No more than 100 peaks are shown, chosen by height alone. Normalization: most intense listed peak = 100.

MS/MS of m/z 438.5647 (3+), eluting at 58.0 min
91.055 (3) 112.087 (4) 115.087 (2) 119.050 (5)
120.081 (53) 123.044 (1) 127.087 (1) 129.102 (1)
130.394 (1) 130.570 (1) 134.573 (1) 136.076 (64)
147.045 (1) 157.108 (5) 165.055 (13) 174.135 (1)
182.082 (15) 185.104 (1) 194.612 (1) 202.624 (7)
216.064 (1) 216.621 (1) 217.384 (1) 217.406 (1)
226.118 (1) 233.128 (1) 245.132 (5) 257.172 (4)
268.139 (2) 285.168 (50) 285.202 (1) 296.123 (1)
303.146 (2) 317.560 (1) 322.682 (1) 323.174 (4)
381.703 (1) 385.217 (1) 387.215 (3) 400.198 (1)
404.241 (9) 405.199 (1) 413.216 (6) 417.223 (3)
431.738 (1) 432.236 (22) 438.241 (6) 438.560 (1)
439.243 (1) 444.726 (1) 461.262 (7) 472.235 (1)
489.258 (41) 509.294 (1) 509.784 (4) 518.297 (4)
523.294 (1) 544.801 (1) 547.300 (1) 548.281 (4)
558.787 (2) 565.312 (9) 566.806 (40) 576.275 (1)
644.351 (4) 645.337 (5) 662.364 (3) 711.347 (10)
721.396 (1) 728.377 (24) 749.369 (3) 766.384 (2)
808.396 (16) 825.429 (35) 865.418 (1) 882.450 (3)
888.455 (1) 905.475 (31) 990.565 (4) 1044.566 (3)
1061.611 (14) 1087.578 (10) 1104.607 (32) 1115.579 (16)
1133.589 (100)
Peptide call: RQFGPYRLNY (0.99)
PTMs: none | Molecular formula: C61H88N18O15 | Calculated mass: 1312.6677 Da | Error: +3.5 ppm | Matched intensity: 66% | Bonds covered: 8 of 9 | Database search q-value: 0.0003 | Source protein: WD repeat-containing protein 46 (WDR46, O15213) | Protein positions: 194-203 | Protein's organism: Homo sapiens | Precursor neutral mass: 1312.672 Da
Peak annotations:
ion	m/z
y1	182.08
y2	296.12
y4	565.31
y5	728.38
y6	825.43
y6 2+	413.22
y7	882.45
b2	285.17
b3	432.24
b3 2+	216.62
b4	489.26
b4 2+	245.13
b6	749.37
b7	905.48
b8 2+	509.78
b9 2+	566.81
y4-H2O	547.30
y4-NH3	548.28
y5-NH3	711.35
y6-NH3	808.40
y7-NH3	865.42
b2-NH3	268.14
b2-NH3 2+	134.57
b4-NH3	472.24
b7-NH3	888.46
b7-NH3 2+	444.73
b9-NH3	1115.58
a2	257.17
a3	404.24
a4	461.26
internal PYR	417.22
internal PYRLN	644.35
R-NH3 immonium	112.09
F immonium	120.08
Y immonium	136.08

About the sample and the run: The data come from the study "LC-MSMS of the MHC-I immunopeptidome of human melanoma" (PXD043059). Material from Homo sapiens was analysed. Recorded for this sample: extract: MHC class I immunoprecipitated peptides. Data were acquired on peptides that had not been treated with a protease. Instrument for these spectra: orbitrap.